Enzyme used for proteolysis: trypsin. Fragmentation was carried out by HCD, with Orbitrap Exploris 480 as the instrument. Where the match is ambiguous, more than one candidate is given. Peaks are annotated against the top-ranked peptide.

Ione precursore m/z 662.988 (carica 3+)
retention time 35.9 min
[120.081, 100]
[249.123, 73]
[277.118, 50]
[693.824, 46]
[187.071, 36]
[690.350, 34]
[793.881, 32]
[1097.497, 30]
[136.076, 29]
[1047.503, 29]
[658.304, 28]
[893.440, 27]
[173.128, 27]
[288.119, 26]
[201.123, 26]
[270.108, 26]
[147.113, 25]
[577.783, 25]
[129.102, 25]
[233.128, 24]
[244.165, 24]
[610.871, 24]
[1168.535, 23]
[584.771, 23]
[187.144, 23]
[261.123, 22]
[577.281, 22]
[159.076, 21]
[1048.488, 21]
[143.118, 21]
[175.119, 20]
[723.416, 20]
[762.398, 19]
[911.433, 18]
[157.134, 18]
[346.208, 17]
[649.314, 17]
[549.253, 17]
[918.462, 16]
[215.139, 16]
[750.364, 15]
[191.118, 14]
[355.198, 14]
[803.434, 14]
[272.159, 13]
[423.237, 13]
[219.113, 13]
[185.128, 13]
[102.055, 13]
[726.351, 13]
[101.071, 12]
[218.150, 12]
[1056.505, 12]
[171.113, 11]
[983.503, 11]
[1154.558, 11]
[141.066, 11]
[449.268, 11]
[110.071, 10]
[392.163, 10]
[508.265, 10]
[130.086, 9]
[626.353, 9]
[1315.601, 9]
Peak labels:
147.113,y1+ +K
218.150,y2+ +A
346.208,y4+ +AG
726.351,y7+ +HQD
911.433,y9+ +GQ
1097.497,y11+ +GE
549.253,y11++
1168.535,y12+ +A
584.771,y12++
1315.601,y13+ +F
658.304,y13++
693.824,y14++ +A
750.364,y15++ +I
793.881,y16++ +S
187.071,b2+ +GE
288.119,b3+ +T
129.102,y1-H2O+
130.086,y1-NH3+
201.123,y2-NH3+
270.108,b3-H2O+
159.076,a2+
157.134,IA-CO internal
185.128,IA internal
187.144,TL-CO internal
191.118,AF-CO internal
215.139,TL internal
219.113,AF internal
272.159,SIA internal
101.071,imm(Q)
102.055,imm(E)
110.071,imm(H)
120.081,imm(F)
What it could be:
#1 GETLSIAFAGEGQHQDAGAK (99%)
Mods: none | Molecular formula: C84H131N25O31 | Calculated mass: 1985.9443 Da | Intensity explained: 52% | Bonds covered: 13 of 19 | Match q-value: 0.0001 | Measured neutral mass: 1985.942 Da | Order not shown by the fragments: G1-E2, G10-E11, G12-Q13, H14-D16, A17-G18